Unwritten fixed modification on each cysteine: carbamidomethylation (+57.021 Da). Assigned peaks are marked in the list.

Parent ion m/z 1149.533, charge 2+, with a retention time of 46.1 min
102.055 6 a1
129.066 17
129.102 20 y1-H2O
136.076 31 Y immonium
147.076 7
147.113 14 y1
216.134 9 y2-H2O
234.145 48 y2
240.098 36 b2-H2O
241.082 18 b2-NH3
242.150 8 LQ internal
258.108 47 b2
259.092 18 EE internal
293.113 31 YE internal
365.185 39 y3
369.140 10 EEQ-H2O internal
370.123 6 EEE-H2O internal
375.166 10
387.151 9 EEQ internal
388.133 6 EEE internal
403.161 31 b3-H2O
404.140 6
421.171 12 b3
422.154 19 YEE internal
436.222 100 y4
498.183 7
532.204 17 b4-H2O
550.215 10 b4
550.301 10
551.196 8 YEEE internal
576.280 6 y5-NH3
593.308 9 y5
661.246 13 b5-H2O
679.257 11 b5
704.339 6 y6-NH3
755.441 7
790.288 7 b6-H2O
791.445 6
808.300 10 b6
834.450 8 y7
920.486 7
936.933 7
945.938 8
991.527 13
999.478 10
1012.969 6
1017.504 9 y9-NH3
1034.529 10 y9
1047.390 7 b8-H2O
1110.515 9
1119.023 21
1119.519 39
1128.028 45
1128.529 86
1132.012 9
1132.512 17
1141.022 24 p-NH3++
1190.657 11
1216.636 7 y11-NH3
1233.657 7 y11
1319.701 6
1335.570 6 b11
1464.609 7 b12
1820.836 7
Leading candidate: EQYEEEQEAKAELQR(+0.98)AMSK
Certainty: 0.90
Modifications: citrullination on R15; Bond coverage: 14 of 18; Precursor neutral mass: 2297.051 Da; Residues whose order the peaks leave open: E1-Q2, Q7-E8, A9-K10, L13-Q14

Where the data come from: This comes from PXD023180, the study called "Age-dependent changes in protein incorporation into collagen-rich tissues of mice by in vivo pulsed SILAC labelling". Biological source: Mus musculus. Sample details: treatment: pulsed SILAC heavy lysine diet. Protease for the digest: trypsin. The method of fragmentation was HCD.